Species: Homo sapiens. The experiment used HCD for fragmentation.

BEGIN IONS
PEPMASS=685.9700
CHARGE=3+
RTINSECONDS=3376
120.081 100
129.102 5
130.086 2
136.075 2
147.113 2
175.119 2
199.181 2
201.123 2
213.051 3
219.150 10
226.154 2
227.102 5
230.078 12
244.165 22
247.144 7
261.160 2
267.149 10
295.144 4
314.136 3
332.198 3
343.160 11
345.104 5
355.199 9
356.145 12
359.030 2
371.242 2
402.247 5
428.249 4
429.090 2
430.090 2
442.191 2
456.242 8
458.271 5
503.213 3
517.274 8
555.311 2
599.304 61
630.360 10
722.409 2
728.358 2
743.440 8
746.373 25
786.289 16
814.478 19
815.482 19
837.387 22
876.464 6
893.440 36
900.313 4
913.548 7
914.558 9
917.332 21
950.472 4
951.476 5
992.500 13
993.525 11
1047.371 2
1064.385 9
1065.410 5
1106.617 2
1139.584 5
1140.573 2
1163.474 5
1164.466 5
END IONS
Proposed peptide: NDDPTDQMFVFFPEEPK [0.99]
Calculated mass: 2054.8932 Da | Matched intensity: 66% | Source protein: DNA-directed RNA polymerases I, II, and III subunit RPABC1 (POLR2E, P19388) | Protein positions: 65-81 | Taxon: Homo sapiens | Order not fixed by the main ion series: N1-D2, P4-Q7, P13-E15
Fragment annotation:
mz,ion
120.081,Imm-F
129.102,y1-18
130.086,y1-17
147.113,y1
213.051,b2-17
219.150,int. FV-28
226.154,y2-18
227.102,int. PE
230.078,b2
244.165,y2
247.144,int. FV
267.149,int. FF-28
295.144,int. FF
314.136,int. DPT
345.104,b3
355.199,y3-18
356.145,int. PEE
442.191,int. PTDQ
503.213,int. FPEE
599.304,y5
728.358,y6-18
746.373,y6
786.289,b7
893.440,y7
900.313,b8-17
917.332,b8
992.500,y8
1047.371,b9-17
1139.584,y9
1163.474,b10